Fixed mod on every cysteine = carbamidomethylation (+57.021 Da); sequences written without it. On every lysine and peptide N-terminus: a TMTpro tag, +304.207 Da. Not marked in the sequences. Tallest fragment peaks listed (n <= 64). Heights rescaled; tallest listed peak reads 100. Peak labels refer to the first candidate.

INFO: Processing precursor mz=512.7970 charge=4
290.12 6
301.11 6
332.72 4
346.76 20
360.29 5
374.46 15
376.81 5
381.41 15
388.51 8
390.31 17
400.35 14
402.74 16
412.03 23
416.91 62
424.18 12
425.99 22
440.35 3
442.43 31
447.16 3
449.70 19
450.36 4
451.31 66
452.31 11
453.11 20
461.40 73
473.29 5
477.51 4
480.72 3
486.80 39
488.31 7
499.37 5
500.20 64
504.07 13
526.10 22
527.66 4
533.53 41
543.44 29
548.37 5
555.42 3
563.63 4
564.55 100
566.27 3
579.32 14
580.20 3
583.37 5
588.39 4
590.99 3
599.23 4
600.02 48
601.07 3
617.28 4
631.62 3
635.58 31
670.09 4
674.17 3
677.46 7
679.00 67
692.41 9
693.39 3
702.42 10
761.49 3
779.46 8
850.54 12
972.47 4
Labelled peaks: b3^2+ = 346.76 | b4^2+ = 390.31 | y5^3+ = 400.35 | b5-H2O^2+ = 416.91 | y6^3+ = 424.18 | b5^2+ = 425.99 | y2^2+ = 442.43 | y1 = 451.31 | y1 isotope = 452.31 | y7^3+ = 453.11 | b6^2+ = 461.40 | b7^2+ = 526.10 | y4^2+ = 564.55 | b2 = 579.32 | b2 isotope = 580.20 | b8^2+ = 583.37 | y5^2+ = 600.02 | y6^2+ = 635.58 | y7^2+ = 679.00 | b3 = 692.41 | b3 isotope = 693.39 | b4-H2O = 761.49 | b4 = 779.46 | b5 = 850.54
Rank 1: NCLSAAEDKK (99%)
Mods: only the fixed ones
Formula: C69[13C]21H153N17[15N]6O27S
Matched intensity: 62%
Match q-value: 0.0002
Species: Mus musculus
Observed mass: 2047.159 Da
Order not fixed by the main ion series: N1-C2

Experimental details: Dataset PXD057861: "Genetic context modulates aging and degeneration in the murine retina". The sample was obtained from Mus musculus. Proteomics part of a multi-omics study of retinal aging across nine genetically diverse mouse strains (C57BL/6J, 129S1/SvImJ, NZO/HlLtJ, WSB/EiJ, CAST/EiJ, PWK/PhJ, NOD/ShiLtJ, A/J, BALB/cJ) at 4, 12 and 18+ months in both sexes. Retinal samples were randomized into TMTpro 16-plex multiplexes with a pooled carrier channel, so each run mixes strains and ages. The sample: material: retina; mixed conditions: nine mouse strains at 4, 12 and 18 months, both sexes, plus pooled carrier channel. Digestion enzyme: trypsin. Note that the data were acquired on Orbitrap Eclipse with CID fragmentation. Expect fragment mass errors of up to 0.5 m/z.